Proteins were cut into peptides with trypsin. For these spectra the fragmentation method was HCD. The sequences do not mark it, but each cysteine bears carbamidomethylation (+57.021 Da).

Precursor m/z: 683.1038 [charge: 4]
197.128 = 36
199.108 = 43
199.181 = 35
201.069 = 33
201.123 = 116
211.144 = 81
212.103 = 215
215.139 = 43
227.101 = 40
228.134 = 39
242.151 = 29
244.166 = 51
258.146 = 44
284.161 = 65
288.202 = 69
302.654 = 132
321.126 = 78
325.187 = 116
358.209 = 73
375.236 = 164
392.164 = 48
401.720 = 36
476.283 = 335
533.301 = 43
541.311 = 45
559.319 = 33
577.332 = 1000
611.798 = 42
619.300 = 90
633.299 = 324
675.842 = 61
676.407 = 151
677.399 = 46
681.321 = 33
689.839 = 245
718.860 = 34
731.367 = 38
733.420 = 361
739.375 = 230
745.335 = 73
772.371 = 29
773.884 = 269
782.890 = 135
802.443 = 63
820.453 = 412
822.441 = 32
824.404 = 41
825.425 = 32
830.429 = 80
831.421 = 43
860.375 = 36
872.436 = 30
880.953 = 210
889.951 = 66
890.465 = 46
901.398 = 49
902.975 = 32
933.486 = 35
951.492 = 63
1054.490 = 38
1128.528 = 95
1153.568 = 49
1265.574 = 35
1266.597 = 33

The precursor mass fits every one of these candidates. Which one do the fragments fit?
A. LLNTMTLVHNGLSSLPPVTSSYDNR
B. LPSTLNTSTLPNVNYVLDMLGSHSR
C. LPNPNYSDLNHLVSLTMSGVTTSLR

Answer: C (LPNPNYSDLNHLVSLTMSGVTTSLR). Count of matched b and y ions: 0 for A, 1 for B and 16 for C.

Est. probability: 99%
Peak identities:
- y5, 577.33
- y8, 820.45
- y7, 733.42
- y4, 476.28
- b11^2+, 633.30
- b14-18^2+, 773.88
- b12^2+, 689.84
- b13^2+, 739.38
- int PN, 212.10
- b16-18^2+, 880.95
- y3, 375.24
- b14^2+, 782.89
- int SL, 201.12
- b3, 325.19
- b10, 1128.53
- b2, 211.14
- b15-18^2+, 830.43
- y3-17, 358.21
- y2, 288.20
- b16^2+, 889.95
- y8-18, 802.44
- y9, 951.49
- b8, 901.40
- int GVT, 258.15
- int LT, 215.14
- int LN, 228.13
- int LT-18, 197.13
- y8-18^2+, 401.72
- y9-18, 933.49
- y5-18, 559.32
- b12-17^2+, 681.32